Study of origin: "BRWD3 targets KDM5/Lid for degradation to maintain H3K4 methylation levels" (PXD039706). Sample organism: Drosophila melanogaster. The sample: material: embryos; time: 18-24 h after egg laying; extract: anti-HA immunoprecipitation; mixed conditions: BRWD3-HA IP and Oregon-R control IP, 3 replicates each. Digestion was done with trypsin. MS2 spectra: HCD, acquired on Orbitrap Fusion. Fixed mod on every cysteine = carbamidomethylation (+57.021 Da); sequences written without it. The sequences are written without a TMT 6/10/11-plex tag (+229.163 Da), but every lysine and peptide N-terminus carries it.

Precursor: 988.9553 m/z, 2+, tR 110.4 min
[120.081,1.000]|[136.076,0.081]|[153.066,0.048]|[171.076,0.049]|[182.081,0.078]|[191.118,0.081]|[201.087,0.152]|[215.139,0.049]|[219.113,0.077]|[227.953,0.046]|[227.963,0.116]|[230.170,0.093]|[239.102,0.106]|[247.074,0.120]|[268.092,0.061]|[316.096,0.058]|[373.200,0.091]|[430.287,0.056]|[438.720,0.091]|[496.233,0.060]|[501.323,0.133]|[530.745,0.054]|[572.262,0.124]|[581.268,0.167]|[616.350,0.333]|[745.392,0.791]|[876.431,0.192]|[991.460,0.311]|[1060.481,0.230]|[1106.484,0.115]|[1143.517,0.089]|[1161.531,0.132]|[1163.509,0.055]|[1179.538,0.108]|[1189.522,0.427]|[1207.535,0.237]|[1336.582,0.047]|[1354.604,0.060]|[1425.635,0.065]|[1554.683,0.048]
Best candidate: SLADEMDS[Formyl]TFAELAGY - 65%; else SLADEMDST[Formyl]FAELAGY - 20%
The site of the modification is ambiguous.
Protein's organism: Drosophila melanogaster | Measured neutral mass: 1975.896 Da
Fragment ions, assuming the first: F immonium (120.081), Y immonium (136.076), y(1) (182.081), internal-FA-CO (191.118), internal-AE (201.087), internal-FA (219.113), whole tag (230.170), y(2) (239.102), internal-MD (247.074), b(2) (430.287), b(3) (501.323), b(4) (616.350), b(5) (745.392), b(6) (876.431), b(7) (991.460), b(8) (1106.484), a(9) (1179.538), b(9)-H2O (1189.522), b(9) (1207.535), b(10)-H2O (1336.582), b(10) (1354.604), b(11) (1425.635), b(12) (1554.683)